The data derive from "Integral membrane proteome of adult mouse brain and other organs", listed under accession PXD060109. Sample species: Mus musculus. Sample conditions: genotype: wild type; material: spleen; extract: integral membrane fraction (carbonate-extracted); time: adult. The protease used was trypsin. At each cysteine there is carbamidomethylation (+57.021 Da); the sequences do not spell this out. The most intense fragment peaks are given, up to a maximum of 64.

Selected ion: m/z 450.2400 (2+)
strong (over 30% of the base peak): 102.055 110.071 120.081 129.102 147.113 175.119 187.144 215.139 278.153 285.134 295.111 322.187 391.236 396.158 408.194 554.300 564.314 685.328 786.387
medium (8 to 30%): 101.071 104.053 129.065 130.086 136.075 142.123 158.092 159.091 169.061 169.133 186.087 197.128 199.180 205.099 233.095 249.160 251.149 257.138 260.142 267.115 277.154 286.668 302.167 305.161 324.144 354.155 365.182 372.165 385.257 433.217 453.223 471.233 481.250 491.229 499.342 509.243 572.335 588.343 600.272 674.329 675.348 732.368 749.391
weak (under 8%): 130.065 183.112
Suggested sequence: ITMYLMK
Certainty: 0.99
Alternative assignments: none
Modified residues: none
Formula: C41H70N8O10S2
Monoisotopic mass: 898.4656 Da
Precursor error: -0.2 ppm
Bonds covered: 6 of 6
Protein match: Sulfide:quinone oxidoreductase, mitochondrial (Sqor, Q9R112)
Residues: 412-418
Species: Mus musculus
Measured neutral mass: 898.465 Da
Order not fixed by the main ion series: none
Labelled peaks: {"147.11": "y1", "278.15": "y2", "391.24": "y3", "554.30": "y4", "786.39": "y6", "215.14": "b2", "509.24": "b4", "129.10": "y1-H2O", "130.09": "y1-NH3", "260.14": "y2-H2O", "197.13": "b2-H2O", "491.23": "b4-H2O", "187.14": "a2", "481.25": "a4", "396.16": "int. TMY", "408.19": "int. MYL", "104.05": "imm M", "136.08": "imm Y"}
Likely interfering peptide: HFSVEGQLEFR/3 at m/z 450.23, with y1 175.12, b2 285.13, y2 322.19, b3 372.17, b4 471.23, y4 564.31, y6 749.39